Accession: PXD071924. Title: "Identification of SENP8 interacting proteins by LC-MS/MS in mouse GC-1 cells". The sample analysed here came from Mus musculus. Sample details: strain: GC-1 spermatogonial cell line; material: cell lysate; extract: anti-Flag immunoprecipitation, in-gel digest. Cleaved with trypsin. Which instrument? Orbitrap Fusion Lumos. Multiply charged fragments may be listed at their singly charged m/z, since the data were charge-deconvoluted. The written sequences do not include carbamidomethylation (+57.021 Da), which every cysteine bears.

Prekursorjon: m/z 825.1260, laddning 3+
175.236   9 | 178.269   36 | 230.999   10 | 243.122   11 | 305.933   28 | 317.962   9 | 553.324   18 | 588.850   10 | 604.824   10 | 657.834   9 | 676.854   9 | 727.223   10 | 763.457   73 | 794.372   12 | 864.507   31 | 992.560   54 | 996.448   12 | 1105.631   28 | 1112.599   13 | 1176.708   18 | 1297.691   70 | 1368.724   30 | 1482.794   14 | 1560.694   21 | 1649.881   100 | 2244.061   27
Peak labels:
553.324	y5
588.850	y11++
604.824	b11-H2O++
763.457	y7
864.507	y8
992.560	y9
1105.631	y10
1112.599	b10
1176.708	y11
1297.691	b12
1368.724	b13
Candidate peptides:
* ITDRNLINATNAALQTPLHVAAR, probable, 90%
Modified residues: none
Elemental formula: C106H181N35O33
Theoretical neutral mass: 2472.3561 Da
Error: +0.0 ppm
Cleavages seen: 7 of 22
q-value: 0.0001
Protein match: Serine/threonine-protein phosphatase 6 regulatory ankyrin repeat subunit A (Ankrd28, Q505D1)
Protein's organism: Mus musculus
Observed mass: 2472.356 Da
Order not shown by the fragments: I1-T10, N11-A12, P17-L18, H19-R23